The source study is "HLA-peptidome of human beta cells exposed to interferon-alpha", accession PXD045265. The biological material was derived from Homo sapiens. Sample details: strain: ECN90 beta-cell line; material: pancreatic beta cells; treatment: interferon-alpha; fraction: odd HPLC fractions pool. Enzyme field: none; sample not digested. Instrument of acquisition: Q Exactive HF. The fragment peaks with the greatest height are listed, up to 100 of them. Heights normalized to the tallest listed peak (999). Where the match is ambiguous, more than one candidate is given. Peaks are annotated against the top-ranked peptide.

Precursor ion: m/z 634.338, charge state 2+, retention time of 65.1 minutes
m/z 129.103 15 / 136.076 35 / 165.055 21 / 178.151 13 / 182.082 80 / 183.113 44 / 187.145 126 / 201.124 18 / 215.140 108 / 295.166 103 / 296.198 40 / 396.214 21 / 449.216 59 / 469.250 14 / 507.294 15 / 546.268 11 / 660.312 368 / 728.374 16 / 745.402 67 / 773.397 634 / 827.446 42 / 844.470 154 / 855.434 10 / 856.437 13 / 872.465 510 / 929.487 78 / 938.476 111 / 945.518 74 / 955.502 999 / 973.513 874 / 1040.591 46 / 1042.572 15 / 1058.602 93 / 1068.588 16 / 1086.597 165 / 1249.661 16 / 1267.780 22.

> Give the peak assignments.
* 182.082 = y(1)
* 295.166 = y(2)
* 396.214 = y(3)
* 449.216 = b(3)
* 546.268 = b(4)
* 660.312 = b(5)
* 773.397 = b(6)
* 872.465 = b(7)
* 973.513 = b(8)
* 1086.597 = b(9)
* 855.434 = b(7)-NH3
* 955.502 = b(8)-H2O
* 1068.588 = b(9)-H2O
* 745.402 = a(6)
* 844.470 = a(7)
* 945.518 = a(8)
* 1058.602 = a(9)
* 183.113 = int VT-H2O
* 187.145 = int TI-CO
* 201.124 = int VT
* 215.140 = int TI
* 136.076 = imm(Y)

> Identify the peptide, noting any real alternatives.
REYPNLVTIY [firm]

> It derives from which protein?
Sp110 nuclear body protein (SP110, Q9HB58), residues 91 to 100.

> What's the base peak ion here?
The peak at m/z 955.502 belongs to b(8)-H2O, i.e. the first 8 residues (REYPNLVT), charge 1+ after loss of water.